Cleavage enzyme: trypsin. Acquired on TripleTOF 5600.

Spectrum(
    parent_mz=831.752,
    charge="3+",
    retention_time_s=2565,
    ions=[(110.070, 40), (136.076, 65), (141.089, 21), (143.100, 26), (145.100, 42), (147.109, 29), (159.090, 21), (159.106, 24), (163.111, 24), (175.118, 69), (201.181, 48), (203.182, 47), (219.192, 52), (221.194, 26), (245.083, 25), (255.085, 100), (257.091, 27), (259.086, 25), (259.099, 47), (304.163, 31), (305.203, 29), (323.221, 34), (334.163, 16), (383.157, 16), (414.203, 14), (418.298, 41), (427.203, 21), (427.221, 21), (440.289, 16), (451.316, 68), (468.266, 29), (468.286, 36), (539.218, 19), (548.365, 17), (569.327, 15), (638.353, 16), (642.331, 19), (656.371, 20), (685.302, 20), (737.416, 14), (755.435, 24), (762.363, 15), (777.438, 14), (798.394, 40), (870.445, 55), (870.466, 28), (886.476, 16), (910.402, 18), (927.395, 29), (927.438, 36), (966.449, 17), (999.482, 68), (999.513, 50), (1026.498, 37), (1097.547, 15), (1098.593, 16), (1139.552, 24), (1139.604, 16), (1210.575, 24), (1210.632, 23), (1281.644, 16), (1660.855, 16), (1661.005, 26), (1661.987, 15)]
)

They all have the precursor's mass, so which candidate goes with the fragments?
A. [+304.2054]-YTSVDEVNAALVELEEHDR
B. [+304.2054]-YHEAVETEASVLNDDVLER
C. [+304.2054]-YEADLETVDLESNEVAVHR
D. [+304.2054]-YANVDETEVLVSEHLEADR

The answer is A. Matched b and y fragment ions: 10 for A, 2 for B, 1 for C and 2 for D.

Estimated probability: 99%
Explained peaks: 175.118: y1+, 427.203: y3+, 685.302: y5+, 1026.498: y8+, 1139.552: y9+, 1281.644: y11+, 569.327: b2+, 755.435: b4+, 870.445: b5+, 999.482: b6+, 539.218: y4-NH3+, 910.402: y7-NH3+, 638.353: b3-H2O+, 737.416: b4-H2O+, 440.289: a1+, 110.070: Imm-H, 136.076: Imm-Y